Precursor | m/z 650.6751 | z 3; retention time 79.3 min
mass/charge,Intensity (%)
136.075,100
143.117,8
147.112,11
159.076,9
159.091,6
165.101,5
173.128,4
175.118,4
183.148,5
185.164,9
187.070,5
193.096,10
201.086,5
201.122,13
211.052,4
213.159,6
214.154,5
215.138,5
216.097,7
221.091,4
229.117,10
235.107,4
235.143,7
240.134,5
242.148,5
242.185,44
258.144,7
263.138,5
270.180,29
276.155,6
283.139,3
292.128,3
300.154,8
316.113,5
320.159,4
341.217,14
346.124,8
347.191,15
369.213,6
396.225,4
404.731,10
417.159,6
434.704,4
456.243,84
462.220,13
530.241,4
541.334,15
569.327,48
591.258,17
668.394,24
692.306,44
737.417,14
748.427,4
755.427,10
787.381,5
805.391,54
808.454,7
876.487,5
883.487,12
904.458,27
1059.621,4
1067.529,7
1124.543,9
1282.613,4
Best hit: [Carbamidomethyl]-VLADIVSAGYVLTEDAEK
Confidence in the match: moderate, 75%
Ions assigned:
147.112: y1+
276.155: y2+
347.191: y3+
462.220: y4+
591.258: y5+
692.306: y6+
805.391: y7+
904.458: y8+
1067.529: y9+
1124.543: y10+
1282.613: y12+
270.180: b2+
341.217: b3+
456.243: b4+
569.327: b5+
668.394: b6+
755.427: b7+
883.487: b9+
258.144: y2-H2O+
787.381: y7-H2O+
737.417: b7-H2O+
808.454: b8-H2O+
242.185: a2+
541.334: a5+
159.076: int. SA
185.164: int. IV-CO
187.070: int. AD
193.096: int. GY-CO
201.086: int. AE
201.122: int. DI-CO
213.159: int. IV
215.138: int. LT
216.097: int. SAG
221.091: int. GY
229.117: int. DI
235.143: int. YV-CO
263.138: int. YV
292.128: int. AGY
300.154: int. LAD
316.113: int. EDA
320.159: int. GYV
346.124: int. TED
417.159: int. TEDA
136.075: imm(Y)

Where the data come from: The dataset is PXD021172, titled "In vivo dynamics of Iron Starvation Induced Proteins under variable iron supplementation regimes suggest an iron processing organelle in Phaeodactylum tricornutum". Sample source (organism): Phaeodactylum tricornutum. Conditions of this sample: material: cells. The peptides come from proteins digested with trypsin. Acquired on Q Exactive Plus.